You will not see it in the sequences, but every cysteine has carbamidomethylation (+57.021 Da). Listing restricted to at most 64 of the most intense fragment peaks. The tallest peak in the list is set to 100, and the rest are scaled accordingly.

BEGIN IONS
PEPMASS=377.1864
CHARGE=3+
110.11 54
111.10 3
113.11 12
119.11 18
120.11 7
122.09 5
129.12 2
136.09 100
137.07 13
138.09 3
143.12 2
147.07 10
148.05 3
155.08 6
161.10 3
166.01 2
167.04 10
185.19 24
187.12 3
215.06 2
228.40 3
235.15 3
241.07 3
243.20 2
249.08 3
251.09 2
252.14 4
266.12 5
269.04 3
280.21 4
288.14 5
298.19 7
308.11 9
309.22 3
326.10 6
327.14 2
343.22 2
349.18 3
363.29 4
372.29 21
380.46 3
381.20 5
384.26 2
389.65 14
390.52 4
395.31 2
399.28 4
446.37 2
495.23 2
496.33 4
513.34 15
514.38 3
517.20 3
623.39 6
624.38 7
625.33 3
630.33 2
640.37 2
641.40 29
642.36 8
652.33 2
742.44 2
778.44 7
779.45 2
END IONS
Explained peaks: 110.11 = imm H | 136.09 = imm Y | 185.19 = y1 | 280.21 = y2-H2O | 298.19 = y2 | 389.65 = y6(2+) | 399.28 = y3 | 513.34 = y4 | 514.38 = y4+i | 641.40 = y5 | 642.36 = y5+i | 778.44 = y6 | 779.45 = y6+i
Sequence: YGMHQNTLR[+10.0083]
Assignment confidence: 99%
Other candidates: none close
Mods: a heavy SILAC label on R9
Precursor error: -0.0 ppm

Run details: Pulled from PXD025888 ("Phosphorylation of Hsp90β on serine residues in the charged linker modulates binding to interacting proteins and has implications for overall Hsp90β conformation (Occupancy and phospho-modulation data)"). Species of origin: Homo sapiens. Mass spectrometer: Orbitrap Fusion. The fragment scans are low resolution (about ±0.5 m/z).